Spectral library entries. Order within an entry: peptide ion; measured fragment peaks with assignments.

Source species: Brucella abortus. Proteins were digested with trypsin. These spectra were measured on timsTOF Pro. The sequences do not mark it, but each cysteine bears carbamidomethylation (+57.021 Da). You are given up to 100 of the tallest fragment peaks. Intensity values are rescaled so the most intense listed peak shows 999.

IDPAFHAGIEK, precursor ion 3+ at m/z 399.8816
228.724	40
244.175	176
256.270	88
258.142	220 y2-H2O
259.160	99
283.099	129
285.141	165
286.139	103
291.647	478
324.130	187
325.197	169
326.212	136
338.163	206
338.181	235
342.158	246
345.188	272
351.212	213
355.198	165
356.169	191 AFH internal
367.239	129
379.203	202 b4-H2O
389.179	169
390.204	143
413.192	492 FHAG internal
417.223	176
424.210	209
427.229	198
428.218	323 y8-NH3++
436.730	298 y8++
453.228	154
461.165	187
461.230	459
465.230	162
484.234	198
484.248	213
485.262	309 y9++
496.270	84
498.276	206
499.288	162 y5-H2O
508.251	231
511.072	95
511.831	84
512.229	95
512.243	228
517.301	999 y5
520.317	228
522.776	84
523.236	147
524.265	349
526.262	382 b10++
530.287	217
530.316	305
536.251	147
543.330	132
553.297	154
555.329	121
558.258	176
569.256	143
574.312	301
582.281	312
598.309	261
614.409	84
619.320	253
640.360	121
654.351	228 y6
655.327	397
694.360	187
698.367	147
704.356	143
708.350	107
726.503	158
775.398	114
783.422	143 y7-H2O
801.414	239 y7
803.436	103
809.390	143 b8
822.421	84
928.439	154
Assignment confidence: 99%

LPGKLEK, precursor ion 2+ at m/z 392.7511
194.130	12
207.146	12
213.124	11
215.140	16
224.176	23
252.134	11
252.167	11
254.147	14
258.143	51 y2-H2O
264.168	21
270.183	15
272.170	18
276.156	105 y2
281.189	22
281.197	11
282.202	12
283.175	133 PGK internal
297.148	18
297.156	11
299.196	19
299.206	28 GKL internal
315.166	27
327.689	10
353.217	21
369.255	16
369.268	16
371.228	61 y3-H2O
378.249	83 b4-H2O
380.256	15
382.247	17
389.241	186 y3
396.262	220 b4
410.239	17
412.218	24
412.244	10
414.269	40
428.250	80 GKLE internal
446.263	34
452.248	13
456.241	23
470.244	12
479.298	27
481.281	16
497.314	43
499.320	48 y4-H2O
509.345	13 b5
517.334	171 y4
522.289	11
525.304	212 PGKLE internal
526.291	13
539.329	16
543.313	141
556.346	60 y5-H2O
574.356	597 y5
576.381	11
602.354	13
653.397	154 y6-H2O
669.398	10
671.408	999 y6
671.430	20
673.431	14
Assignment confidence: 99%

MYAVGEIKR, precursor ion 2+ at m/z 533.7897
222.095	115
222.585	22
231.120	25
267.116	424 a2
273.127	24
286.190	15 y2-NH3
295.112	249 b2
297.115	22
300.160	56
303.217	55 y2
329.182	15
335.176	14
366.148	287 b3
368.807	42
375.227	18
376.151	21
387.232	24
396.227	34
399.269	77 y3-NH3
410.243	17
416.297	111 y3
420.052	25
437.230	14
441.193	22
458.750	14
468.214	25
493.252	21
495.237	25
509.793	70
516.280	29
521.253	12
524.791	38
527.334	18 y4-H2O
545.342	32 y4
550.321	19
567.327	26
569.324	15
569.343	10
573.355	20
575.078	23
581.338	13
585.332	42 y5-NH3
602.363	999 y5
604.324	11
615.387	15
659.381	16
669.369	18
684.402	14 y6-NH3
701.432	581 y6
754.446	53
772.431	52
772.472	926 y7
772.530	20
774.440	31
782.448	21
892.514	20
910.457	19
919.510	14
920.505	16
935.527	213
935.533	145 y8
937.531	29
938.440	10
938.543	36
Assignment confidence: 99%

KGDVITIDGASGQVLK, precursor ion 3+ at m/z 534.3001
223.147	54
229.117	96 ID internal
242.189	43 y2-H2O
245.091	44
256.163	92
260.194	154 y2
272.129	49
273.122	69 SGQ internal
285.157	66 GQV internal
286.144	61
298.673	87 b6-H2O++
301.149	61 b3
307.683	71 b6++
319.180	51
330.174	128
343.134	56
358.216	64
359.265	45 y3
369.153	62
384.187	64
385.197	49
396.227	92
399.192	88
400.221	45 b4
401.223	77
411.206	64
414.233	102
429.241	43
440.285	52
444.231	70
448.219	57
458.258	66
459.816	67
469.249	51
470.303	51 y4-NH3
470.852	53
482.239	39
483.249	143
485.294	67
485.308	156 a5
493.241	60
495.296	119 b5-H2O
501.275	52
509.273	56
513.294	69
513.309	272 b5
516.200	60
544.348	281 y5
556.273	69
557.806	56
568.278	73
570.355	148
572.328	51
573.363	51
581.361	47
586.350	44
596.339	175 b6-H2O
597.326	57 b6-NH3
603.810	92
612.284	87
614.354	999 b6
626.400	48
627.395	44
631.379	661 y6
640.356	40
642.373	58 y13-NH3++
654.393	73
686.396	440
702.415	99 y7
703.430	87
710.434	51
717.385	49
723.259	56
725.475	44
727.425	218 b7
727.447	215
730.346	43
737.394	49
759.440	424 y8
760.470	57
762.440	42
770.445	45
796.355	69
799.482	44
800.494	86
842.464	47 b8
844.511	53
845.469	42
853.481	70
856.458	121 y9-H2O
857.447	143 y9-NH3
870.513	136
874.471	222 y9
875.480	244 y9 13C
877.463	84
881.466	60 b9-H2O
884.442	64
899.479	170 b9
913.470	43
970.547	43
Assignment confidence: 99%

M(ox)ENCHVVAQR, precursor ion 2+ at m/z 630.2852
249.094	17 a2
256.052	21
269.159	11
303.175	28 y2
360.196	15
374.216	53 y3
386.111	13
391.143	10
392.130	12
394.712	18
418.035	14
435.223	17 y7++
457.245	10
457.269	12
460.179	16
464.756	16
473.284	48 y4
483.269	14
483.736	29 y8-NH3++
491.218	14
492.249	72 y8++
493.748	18
498.736	11
521.242	21
534.214	18 b9-H2O++
551.160	47 b4
553.226	11
553.722	13
553.796	17
562.256	41
563.753	13
568.286	13
572.353	97 y5
573.337	25
575.788	19
576.271	23
579.745	28
580.777	15
581.766	16
582.239	13
584.769	59
585.783	17
598.304	32
609.274	17
613.770	17
621.768	48 precursor-NH3++
624.226	15
624.297	11
625.203	13
632.307	13
650.236	10
663.405	10
671.222	11
688.215	37 b5
688.240	11
697.263	11
709.420	70 y6
759.296	19 a6
787.277	23 b6
787.309	18
806.320	11
869.444	20 y7
886.350	57 b7
921.403	10
957.390	10 b8
983.484	21 y8
985.495	12
1038.468	10
1087.455	10
1112.532	56 y9
1178.540	95
1195.566	408
1242.546	77
1259.563	999 precursor
Assignment confidence: 99%